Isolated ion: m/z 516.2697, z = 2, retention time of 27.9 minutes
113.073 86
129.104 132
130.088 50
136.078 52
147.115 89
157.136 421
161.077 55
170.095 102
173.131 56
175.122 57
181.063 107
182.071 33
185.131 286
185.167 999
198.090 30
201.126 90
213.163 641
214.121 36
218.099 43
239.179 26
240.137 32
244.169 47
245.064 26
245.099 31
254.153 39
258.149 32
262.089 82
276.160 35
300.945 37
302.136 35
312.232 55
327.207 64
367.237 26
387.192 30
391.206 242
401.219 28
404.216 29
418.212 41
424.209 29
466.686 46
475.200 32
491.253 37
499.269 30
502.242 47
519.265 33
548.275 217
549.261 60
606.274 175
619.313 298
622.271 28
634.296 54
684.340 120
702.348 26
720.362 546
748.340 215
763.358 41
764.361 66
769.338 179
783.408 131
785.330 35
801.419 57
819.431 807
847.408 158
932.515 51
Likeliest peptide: ALVNDQPM[Oxidation]K
Est. probability: 99%
Competing matches: none in contention
PTMs: oxidation on M8
Explained intensity: 26%
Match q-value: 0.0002
Protein match: Cytochrome ubiquinol oxidase subunit I (RAK27_00755, A0AAW9JXV2)
Protein positions: 243-251
Species: Carnobacterium maltaromaticum
Order taken from the database: A1-L2, P7-M8
Ions assigned: {"129.104": "y1-H2O", "130.088": "y1-NH3", "147.115": "y1", "157.136": "a2", "185.131": "b2", "327.207": "y3-CH4SO", "391.206": "y3", "424.209": "y7 2+", "502.242": "y4-NH3", "519.265": "y4", "634.296": "y5", "684.340": "y6-CH4SO", "748.340": "y6", "783.408": "y7-CH4SO", "847.408": "y7"}
Apparently also in the isolation window: VIVTAGSQEK/2 at m/z 516.30, with b2 213.163, y2 276.160, b3 312.232, y3 404.216, y4 491.253, y5 548.275, y6 619.313, y7 720.362, y8 819.431, y9 932.515

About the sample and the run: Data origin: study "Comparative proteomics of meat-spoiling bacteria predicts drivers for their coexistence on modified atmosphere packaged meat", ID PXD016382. Sample details: material: bacterial cells; medium: meat simulation medium; time: exponential growth phase. Protein cleavage by trypsin. The measurements used Q Exactive HF-X as the mass spectrometer and HCD for fragmentation.